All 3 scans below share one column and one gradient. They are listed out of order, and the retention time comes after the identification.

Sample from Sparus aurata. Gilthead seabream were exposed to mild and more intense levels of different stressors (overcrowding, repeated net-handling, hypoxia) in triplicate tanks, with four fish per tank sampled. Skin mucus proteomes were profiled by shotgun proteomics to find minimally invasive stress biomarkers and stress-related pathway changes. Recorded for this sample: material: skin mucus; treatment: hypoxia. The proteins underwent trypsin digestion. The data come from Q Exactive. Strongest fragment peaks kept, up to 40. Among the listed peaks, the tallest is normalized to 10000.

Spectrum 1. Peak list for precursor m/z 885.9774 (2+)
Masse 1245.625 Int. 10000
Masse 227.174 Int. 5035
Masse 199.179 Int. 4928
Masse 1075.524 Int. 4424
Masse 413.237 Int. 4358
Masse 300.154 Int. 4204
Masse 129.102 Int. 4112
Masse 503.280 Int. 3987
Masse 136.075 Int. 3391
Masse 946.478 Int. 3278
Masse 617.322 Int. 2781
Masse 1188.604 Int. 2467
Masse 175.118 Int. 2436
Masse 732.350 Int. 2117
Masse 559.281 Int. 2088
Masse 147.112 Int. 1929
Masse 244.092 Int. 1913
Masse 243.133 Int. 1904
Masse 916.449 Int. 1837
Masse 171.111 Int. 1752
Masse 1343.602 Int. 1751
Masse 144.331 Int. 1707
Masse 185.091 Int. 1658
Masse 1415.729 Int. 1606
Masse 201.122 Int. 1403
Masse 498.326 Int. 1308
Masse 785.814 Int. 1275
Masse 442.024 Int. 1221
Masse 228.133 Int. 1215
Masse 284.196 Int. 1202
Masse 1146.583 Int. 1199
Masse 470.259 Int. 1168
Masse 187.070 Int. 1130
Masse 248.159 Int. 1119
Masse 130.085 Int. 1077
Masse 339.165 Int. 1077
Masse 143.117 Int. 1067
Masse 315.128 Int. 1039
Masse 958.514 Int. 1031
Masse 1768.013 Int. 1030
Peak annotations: 147.112 -> y1; 248.159 -> y2; 503.280 -> y5; 617.322 -> y6; 732.350 -> y7; 946.478 -> y9; 1075.524 -> y10; 1188.604 -> y11; 1245.625 -> y12; 1415.729 -> y14; 227.174 -> b2; 413.237 -> b4; 129.102 -> y1-H2O; 130.085 -> y1-NH3; 199.179 -> a2; 143.117 -> int(GI-CO); 171.111 -> int(GI); 185.091 -> int(PS); 187.070 -> int(EG); 228.133 -> int(GIG); 243.133 -> int(LE); 284.196 -> int(IGL); 300.154 -> int(LEG)
Leading candidate: LLEGIGLETLDNPSATK
Probability correct: 0.99
RT: 118.2 min

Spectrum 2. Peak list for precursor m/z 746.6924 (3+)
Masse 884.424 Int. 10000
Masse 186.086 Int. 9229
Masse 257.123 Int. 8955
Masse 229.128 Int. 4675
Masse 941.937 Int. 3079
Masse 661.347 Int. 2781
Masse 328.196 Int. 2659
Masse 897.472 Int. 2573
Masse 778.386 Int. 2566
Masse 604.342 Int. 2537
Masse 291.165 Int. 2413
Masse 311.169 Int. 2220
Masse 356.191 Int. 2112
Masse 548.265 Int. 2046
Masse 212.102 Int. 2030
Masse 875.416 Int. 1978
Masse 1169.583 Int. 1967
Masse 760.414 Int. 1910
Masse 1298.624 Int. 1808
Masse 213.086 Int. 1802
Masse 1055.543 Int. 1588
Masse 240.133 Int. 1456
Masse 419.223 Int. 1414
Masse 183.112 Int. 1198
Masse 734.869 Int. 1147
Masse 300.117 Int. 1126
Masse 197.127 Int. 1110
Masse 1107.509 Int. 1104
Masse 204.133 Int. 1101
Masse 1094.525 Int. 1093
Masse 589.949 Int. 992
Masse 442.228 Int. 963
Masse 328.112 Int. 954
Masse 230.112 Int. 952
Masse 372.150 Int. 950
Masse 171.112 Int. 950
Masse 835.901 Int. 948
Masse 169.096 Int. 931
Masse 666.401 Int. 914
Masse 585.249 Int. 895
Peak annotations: 204.133 -> y2; 291.165 -> y3; 419.223 -> y4; 548.265 -> y5; 661.347 -> y6; 760.414 -> y7; 897.472 -> y8; 1055.543 -> y10; 1169.583 -> y11; 1298.624 -> y12; 734.869 -> y14++; 778.386 -> y15++; 835.901 -> y16++; 884.424 -> y17++; 941.937 -> y18++; 186.086 -> b3; 257.123 -> b4; 356.191 -> b5; 875.416 -> y17-H2O++; 229.128 -> a4; 328.196 -> a5; 171.112 -> int(AV); 213.086 -> int(DP); 300.117 -> int(PDS); 328.112 -> int(DPD)
Leading candidate: GGAAVDPDSGLENSAHVLEQSGK
Probability correct: 0.99
RT: 78.2 min

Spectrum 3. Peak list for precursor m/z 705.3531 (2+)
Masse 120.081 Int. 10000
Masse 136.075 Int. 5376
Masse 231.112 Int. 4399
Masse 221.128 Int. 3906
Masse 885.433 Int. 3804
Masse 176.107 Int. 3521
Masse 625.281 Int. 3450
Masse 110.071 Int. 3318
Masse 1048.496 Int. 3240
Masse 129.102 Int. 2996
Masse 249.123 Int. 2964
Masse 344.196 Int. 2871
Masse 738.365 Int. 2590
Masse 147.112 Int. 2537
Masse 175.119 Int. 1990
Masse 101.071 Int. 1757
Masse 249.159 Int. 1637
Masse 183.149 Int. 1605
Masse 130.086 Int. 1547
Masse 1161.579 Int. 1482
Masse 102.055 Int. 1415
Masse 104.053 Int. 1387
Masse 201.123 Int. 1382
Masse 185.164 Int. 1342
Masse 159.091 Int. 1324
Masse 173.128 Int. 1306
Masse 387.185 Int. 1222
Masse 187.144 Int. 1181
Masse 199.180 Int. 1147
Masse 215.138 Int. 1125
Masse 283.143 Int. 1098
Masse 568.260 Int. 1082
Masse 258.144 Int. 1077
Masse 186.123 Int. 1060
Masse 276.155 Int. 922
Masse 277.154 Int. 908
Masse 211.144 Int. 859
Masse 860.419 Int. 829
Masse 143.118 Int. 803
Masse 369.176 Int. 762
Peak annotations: 147.112 -> y1; 276.155 -> y2; 568.260 -> y4; 625.281 -> y5; 738.365 -> y6; 885.433 -> y7; 1048.496 -> y8; 1161.579 -> y9; 249.123 -> b2; 129.102 -> y1-H2O; 130.086 -> y1-NH3; 258.144 -> y2-H2O; 387.185 -> y3-H2O; 231.112 -> b2-H2O; 344.196 -> b3-H2O; 221.128 -> a2; 187.144 -> int(TL-CO); 215.138 -> int(TL); 249.159 -> int(LY-CO); 277.154 -> int(LY); 102.055 -> E immonium; 120.081 -> F immonium; 136.075 -> Y immonium
Leading candidate: FTLYFLGYEEK
Probability correct: 0.99
RT: 141.0 min